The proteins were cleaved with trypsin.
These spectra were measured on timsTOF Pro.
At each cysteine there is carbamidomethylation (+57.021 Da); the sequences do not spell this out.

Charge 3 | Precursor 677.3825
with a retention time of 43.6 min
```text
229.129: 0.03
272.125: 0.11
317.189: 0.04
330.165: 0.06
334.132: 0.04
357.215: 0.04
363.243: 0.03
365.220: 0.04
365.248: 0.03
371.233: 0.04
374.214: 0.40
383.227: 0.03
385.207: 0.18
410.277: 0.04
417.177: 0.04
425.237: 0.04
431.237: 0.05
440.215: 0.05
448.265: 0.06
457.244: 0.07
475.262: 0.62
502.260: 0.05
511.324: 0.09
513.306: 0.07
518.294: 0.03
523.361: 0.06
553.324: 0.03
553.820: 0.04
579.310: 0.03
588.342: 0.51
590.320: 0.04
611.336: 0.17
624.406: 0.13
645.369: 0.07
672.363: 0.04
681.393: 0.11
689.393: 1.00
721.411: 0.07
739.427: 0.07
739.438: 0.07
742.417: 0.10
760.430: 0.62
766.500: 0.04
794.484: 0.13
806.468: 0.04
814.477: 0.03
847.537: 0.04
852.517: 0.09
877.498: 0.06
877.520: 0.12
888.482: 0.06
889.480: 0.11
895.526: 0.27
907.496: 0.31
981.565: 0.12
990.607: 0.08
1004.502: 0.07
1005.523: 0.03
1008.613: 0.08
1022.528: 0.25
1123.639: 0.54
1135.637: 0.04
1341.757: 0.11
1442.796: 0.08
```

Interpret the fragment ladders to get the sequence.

From precursor m/z 677.3825 and charge 3+, the neutral mass comes to 2029.126 Da.

Start at 19.018 (water plus a proton) and follow the y series from the C-terminus:
y? 317.189: +298.171 = a gap, not read here
y? 374.214: +57.025 = G
y? 475.262: +101.048 = T
y? 588.342: +113.080 = L/I
y? 689.393: +101.051 = T
y? 760.430: +71.037 = A
y? 907.496: +147.066 = F
y? 1022.528: +115.032 = D
The gap from the last y ion to the whole peptide (MH+) is 1007.60, which corresponds to a gap, not read here

Beginning at a proton (1.007), read the b ions from the N-terminus:
b? 272.125: +271.118 = perhaps D + R (order unknown)
b? 385.207: +113.082 = L/I
b? 513.306: +128.099 = K
b? 681.393: +168.087 = perhaps A + P (order unknown)
b? 794.484: +113.091 = L/I
b? 895.526: +101.042 = T
b? 1008.613: +113.087 = L/I
b? 1123.639: +115.026 = D
b? 1341.757: +218.118 = perhaps A + F (order unknown)
b? 1442.796: +101.039 = T

From these steps alone: [271.118]LK[168.087]LTLDFATLTG[298.171]. Any L could be I.

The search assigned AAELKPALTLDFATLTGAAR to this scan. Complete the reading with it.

271.118 = AAE (calculated 271.117)
168.087 = PA (calculated 168.090)
298.171 = AAR (calculated 298.175)
The whole peptide comes to 2029.121 Da, against 2029.126 measured.

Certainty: high, 99%
Marked peaks: 689.393 y7, 760.430 y8, 475.262 y5, 1123.639 b11, 588.342 y6, 374.214 y4, 907.496 y9, 895.526 b9, 1022.528 y10, 385.207 b4, 611.336 int(PALTLD), 794.484 b8, 877.520 b9-H2O, 889.480 y9-H2O, 272.125 b3, 681.393 b7, 1341.757 b13, 742.417 y8-H2O, 990.607 b10-H2O, 1008.613 b10, 1442.796 b14, 457.244 y5-H2O, 513.306 b5, 1004.502 y10-H2O, 330.165 int(TLD), 448.265 b9²⁺, 672.363 y7-NH3, 357.215 a4, 553.820 b11-H2O²⁺ M+1, 317.189 y3, 410.277 int(LKPA), 553.324 b11-H2O²⁺, 229.129 y2-NH3, 383.227 int(PALT)